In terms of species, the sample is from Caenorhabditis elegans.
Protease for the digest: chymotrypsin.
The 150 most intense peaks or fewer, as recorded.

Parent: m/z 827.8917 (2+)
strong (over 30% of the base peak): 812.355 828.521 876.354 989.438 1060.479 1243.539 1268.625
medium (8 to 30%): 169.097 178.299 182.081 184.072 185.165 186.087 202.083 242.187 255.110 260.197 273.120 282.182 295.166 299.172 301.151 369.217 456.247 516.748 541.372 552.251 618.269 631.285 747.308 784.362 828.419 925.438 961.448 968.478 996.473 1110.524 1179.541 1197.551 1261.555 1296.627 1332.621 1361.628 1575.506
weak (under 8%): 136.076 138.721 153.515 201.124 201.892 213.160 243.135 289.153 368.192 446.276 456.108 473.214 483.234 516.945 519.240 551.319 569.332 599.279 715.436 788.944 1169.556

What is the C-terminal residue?
Residue: tyrosine (Y).

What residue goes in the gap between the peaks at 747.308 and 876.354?
The two peaks differ by 129.046; this matches glutamate (E), residue mass 129.043.

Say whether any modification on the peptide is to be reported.
Yes. Reportable: oxidation on M3.

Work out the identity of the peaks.
182.081 y1 +Y, 295.166 y2 +L, 618.269 b6, 747.308 b7 +E, 876.354 b8 +E, 989.438 b9 +I, 1060.479 b10 +A, 1261.555 b12 +NS, 631.285 b12(2+), 483.234 b5-CH4SO, 812.355 b8-CH4SO, 925.438 b9-CH4SO, 996.473 b10-CH4SO, 1110.524 b11-CH4SO, 1197.551 b12-CH4SO, 1243.539 b12-H2O, 1296.627 b13-CH4SO, 961.448 a9, 255.110 ANS-H2O internal, 273.120 ANS internal, 299.172 IAN internal, 301.151 NSV internal, 136.076 Y immonium

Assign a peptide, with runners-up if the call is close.
1) GRM[Oxidation]GEAEEIANSVLY (prob. 99%)

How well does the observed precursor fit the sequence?
Error in ppm: +1.2 (calculated m/z 827.8907).

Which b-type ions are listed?
b6, b7, b8, b9, b10 and b12.

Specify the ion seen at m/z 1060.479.
The ion observed at m/z 1060.479 is b10. It represents the first 10 residues (GRMGEAEEIA), charge 1+.

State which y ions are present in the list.
y1 and y2.